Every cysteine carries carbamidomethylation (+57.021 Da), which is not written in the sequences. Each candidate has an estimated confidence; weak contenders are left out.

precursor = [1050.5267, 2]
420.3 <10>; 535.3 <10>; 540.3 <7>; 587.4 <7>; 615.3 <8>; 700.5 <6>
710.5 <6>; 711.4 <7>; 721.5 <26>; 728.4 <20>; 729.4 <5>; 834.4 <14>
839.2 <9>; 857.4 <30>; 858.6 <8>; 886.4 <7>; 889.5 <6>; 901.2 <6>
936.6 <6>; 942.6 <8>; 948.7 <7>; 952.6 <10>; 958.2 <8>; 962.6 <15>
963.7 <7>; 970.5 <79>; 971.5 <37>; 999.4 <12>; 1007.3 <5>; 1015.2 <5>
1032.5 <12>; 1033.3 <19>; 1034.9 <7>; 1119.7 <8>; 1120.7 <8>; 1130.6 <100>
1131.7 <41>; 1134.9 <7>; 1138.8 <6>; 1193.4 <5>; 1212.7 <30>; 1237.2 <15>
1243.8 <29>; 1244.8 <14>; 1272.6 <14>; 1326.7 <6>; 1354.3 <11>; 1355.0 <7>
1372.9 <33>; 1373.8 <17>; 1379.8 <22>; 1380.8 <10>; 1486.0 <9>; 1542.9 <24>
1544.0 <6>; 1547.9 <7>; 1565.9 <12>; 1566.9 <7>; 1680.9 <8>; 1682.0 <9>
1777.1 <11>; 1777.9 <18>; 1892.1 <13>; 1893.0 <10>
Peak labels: 1130.6 -> y11, 970.5 -> b9, 1131.7 -> y11 M+1, 971.5 -> b9 M+1, 1372.9 -> y13, 857.4 -> b8, 1243.8 -> y12, 721.5 -> y6, 1542.9 -> y15, 1379.8 -> b14, 728.4 -> b7, 1373.8 -> y13 M+1, 962.6 -> y9, 1244.8 -> y12 M+1, 834.4 -> y7, 1892.1 -> y18, 1565.9 -> b16, 1777.1 -> y17, 1893.0 -> y18 M+1, 1380.8 -> b14 M+1, 535.3 -> y4, 420.3 -> y3, 952.6 -> b9-H2O, 1682.0 -> b17 M+1, 1486.0 -> y14, 615.3 -> b6, 1120.7 -> b11-H2O, 1680.9 -> b17, 942.6 -> a9, 711.4 -> b7-NH3, 1566.9 -> b16 M+1, 587.4 -> a6, 963.7 -> y9 M+1, 1547.9 -> b16-H2O, 540.3 -> b5-H2O, 710.5 -> b7-H2O, 700.5 -> a7, 1544.0 -> y15 M+1, 1138.8 -> b11, 729.4 -> b7 M+1
Leading candidate: HADSFGIELPAGAISVDWSK (0.99)
Modifications: none
Chemical formula: C95H142N24O30
Bonds covered: 12 of 19
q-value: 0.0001
Measured neutral mass: 2099.039 Da

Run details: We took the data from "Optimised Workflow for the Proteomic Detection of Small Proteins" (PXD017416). Sample from Bacillus subtilis subsp. subtilis str. 168. The sample: strain: 168 trp+; material: cells; extract: trypsin digest; method: LTQ Orbitrap Elite, CID. Cleavage enzyme: trypsin. Which fragmentation method? CID. Fragment masses are of low resolution, good to about 0.5 m/z.